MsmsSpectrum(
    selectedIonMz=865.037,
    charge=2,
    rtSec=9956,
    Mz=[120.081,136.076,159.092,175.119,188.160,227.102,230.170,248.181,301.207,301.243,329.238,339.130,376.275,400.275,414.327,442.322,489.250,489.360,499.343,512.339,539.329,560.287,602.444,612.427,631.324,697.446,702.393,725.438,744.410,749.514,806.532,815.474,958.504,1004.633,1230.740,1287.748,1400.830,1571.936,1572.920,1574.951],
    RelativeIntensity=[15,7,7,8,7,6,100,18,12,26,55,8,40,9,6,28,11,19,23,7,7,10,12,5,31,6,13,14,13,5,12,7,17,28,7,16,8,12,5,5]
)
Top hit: [TMT6plex]-VIGPEPTGFLLK[TMT6plex], 99%
Modified residues: a TMT 6/10/11-plex tag on the N-terminus and a TMT 6/10/11-plex tag on K12
Elemental formula: C77[13C]8H139N15[15N]2O20
What each peak is:
m/z 376.28: y(1)
m/z 489.36: y(2)
m/z 602.44: y(3)
m/z 749.51: y(4)
m/z 806.53: y(5)
m/z 1004.63: y(7)
m/z 1287.75: y(10)
m/z 1400.83: y(11)
m/z 329.24: b(1)
m/z 442.32: b(2)
m/z 499.34: b(3)
m/z 725.44: b(5)
m/z 301.24: a(1)
m/z 414.33: a(2)
m/z 697.45: a(5)
m/z 227.10: int PE
m/z 120.08: imm(F)
m/z 230.17: whole tag

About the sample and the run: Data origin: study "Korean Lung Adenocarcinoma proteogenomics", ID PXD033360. This one is from Homo sapiens. Protease: trypsin. Setup: Q Exactive, HCD.